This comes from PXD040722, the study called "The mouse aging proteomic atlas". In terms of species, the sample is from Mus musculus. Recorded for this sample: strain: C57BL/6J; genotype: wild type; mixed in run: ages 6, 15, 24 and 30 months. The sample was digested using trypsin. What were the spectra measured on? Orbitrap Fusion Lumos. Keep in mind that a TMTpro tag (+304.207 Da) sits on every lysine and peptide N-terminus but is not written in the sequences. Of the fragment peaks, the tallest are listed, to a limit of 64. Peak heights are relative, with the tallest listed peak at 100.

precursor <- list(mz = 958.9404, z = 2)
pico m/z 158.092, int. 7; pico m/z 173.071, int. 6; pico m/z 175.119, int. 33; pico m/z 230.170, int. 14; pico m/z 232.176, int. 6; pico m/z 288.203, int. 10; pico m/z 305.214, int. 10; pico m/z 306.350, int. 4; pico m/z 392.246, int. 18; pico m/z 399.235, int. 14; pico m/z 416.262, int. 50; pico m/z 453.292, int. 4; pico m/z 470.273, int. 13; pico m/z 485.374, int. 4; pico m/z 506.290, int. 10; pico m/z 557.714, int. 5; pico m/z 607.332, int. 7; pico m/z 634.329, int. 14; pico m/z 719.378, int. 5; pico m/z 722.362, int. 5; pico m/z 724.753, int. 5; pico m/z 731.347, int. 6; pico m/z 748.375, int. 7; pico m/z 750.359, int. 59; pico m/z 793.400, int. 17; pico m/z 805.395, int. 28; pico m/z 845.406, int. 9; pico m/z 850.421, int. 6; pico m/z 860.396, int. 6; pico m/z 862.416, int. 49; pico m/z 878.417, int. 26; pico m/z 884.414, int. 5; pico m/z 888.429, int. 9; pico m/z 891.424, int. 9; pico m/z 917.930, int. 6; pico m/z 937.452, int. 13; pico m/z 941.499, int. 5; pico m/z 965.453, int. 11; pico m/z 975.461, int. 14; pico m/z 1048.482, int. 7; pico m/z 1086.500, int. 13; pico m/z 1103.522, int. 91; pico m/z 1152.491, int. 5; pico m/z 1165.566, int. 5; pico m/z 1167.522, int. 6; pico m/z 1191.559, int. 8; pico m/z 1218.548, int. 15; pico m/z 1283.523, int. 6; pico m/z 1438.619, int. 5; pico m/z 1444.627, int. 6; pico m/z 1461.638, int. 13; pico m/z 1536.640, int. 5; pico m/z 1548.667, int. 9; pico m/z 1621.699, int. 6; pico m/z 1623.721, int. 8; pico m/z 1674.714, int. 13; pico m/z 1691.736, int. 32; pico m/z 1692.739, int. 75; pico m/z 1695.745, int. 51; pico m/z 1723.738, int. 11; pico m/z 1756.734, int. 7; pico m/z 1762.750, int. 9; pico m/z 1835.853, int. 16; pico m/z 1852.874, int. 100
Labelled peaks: y1 (175.119), y2 (288.203), y3 (416.262), y4 (634.329), y5 (748.375), y6 (805.395), y9 (1167.522), b1 (392.246), b2 (506.290), b4 (750.359), b5 (878.417), b6 (965.453), y1-NH3 (158.092), y3-NH3 (399.235), y5-NH3 (731.347), y7-CH4SO (888.429), y8-CH4SO (975.461), y9-CH4SO (1103.522), y10-CH4SO (1218.548), y12-CH4SO (1461.638), b7-CH4SO (1048.482), a3 (607.332), a4 (722.362), a5 (850.421), a6 (937.452), intact tag (305.214)
Potential peptides:
1. SNEDQSM(+15.99)GNW(+31.99)QIR [0.90]
Chemical formula: C71[13C]7H122N22[15N]2O30S
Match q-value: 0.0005
Protein: Prelamin-A/C (Lmna, P48678)
Protein positions: 458-470
Organism: Mus musculus
Order taken from the database: E3-D4